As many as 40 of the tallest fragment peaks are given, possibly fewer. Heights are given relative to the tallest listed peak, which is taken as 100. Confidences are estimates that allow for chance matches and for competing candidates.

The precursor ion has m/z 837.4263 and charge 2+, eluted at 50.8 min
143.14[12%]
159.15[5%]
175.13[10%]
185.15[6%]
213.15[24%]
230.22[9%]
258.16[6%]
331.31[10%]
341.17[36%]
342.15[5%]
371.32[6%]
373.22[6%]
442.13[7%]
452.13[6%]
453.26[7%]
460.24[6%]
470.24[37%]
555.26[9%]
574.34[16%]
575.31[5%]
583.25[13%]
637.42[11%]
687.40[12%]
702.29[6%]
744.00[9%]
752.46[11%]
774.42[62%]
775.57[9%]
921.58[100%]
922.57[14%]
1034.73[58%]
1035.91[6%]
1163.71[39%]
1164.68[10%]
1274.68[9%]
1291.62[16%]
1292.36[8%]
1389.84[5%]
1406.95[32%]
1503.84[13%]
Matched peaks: 143.14 a_2, 175.13 y_1, 331.31 y_3, 442.13 y_4-H2O, 460.24 y_4, 574.34 y_5, 575.31 y_5 M+1, 637.42 y_11-H2O²⁺, 687.40 y_6, 752.46 y_13²⁺, 774.42 y_7, 775.57 y_7 M+1, 921.58 y_8, 922.57 y_8 M+1, 1034.73 y_9, 1035.91 y_9 M+1, 1163.71 y_10, 1164.68 y_10 M+1, 1274.68 y_11-NH3, 1291.62 y_11, 1389.84 y_12-NH3, 1406.95 y_12, 1503.84 y_13
Suggested sequence: GLPDQELFSLNEGVR
Match confidence: high, 99%
PTMs: none
Precursor error: -2.4 ppm
Matched intensity: 70%
Bonds covered: 12 of 14
Source protein: Proline-rich protein 5 (PRR5, P85299)
Residues: 58-72
Neutral mass: 1672.838 Da
Residues whose order the peaks leave open: G1-L2, G13-V14

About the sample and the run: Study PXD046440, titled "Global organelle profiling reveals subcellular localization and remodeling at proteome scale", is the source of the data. The study covers Homo sapiens and Human coronavirus OC43. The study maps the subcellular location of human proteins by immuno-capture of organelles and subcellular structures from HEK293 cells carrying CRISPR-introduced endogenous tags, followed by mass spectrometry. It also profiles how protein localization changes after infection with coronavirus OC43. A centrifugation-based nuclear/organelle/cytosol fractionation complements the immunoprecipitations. Sample details: strain: HEK293; material: cells. The digesting enzyme was trypsin. Instrument used: Orbitrap Fusion Lumos. Fragmentation used: HCD. MS2 resolution: low (0.5 m/z tolerance).